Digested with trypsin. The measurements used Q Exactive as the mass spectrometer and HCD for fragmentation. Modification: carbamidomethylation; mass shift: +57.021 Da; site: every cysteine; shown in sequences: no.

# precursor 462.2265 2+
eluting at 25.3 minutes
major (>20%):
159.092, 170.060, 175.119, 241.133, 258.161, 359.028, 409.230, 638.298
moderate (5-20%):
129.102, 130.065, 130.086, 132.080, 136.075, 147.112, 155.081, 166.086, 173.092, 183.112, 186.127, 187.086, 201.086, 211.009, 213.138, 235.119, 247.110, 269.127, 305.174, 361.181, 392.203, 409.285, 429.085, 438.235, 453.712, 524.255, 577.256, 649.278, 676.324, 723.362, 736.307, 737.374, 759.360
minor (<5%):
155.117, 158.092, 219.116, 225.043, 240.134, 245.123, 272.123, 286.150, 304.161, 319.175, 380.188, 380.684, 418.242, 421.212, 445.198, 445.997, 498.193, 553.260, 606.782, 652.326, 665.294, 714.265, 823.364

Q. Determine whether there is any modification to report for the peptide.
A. No, there is none to report.

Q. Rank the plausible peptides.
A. {"WVNDPHR": "very strong, 99%"}

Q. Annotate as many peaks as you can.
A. y1-NH3 (158.092), immonium W (159.092), y1 (175.119), int. PH (235.119), a2 (258.161), b2 (286.150), y3-NH3 (392.203), y3 (409.230), parent-NH3++ (453.712), b4-NH3 (498.193), y4 (524.255), y5 (638.298), y6 (737.374)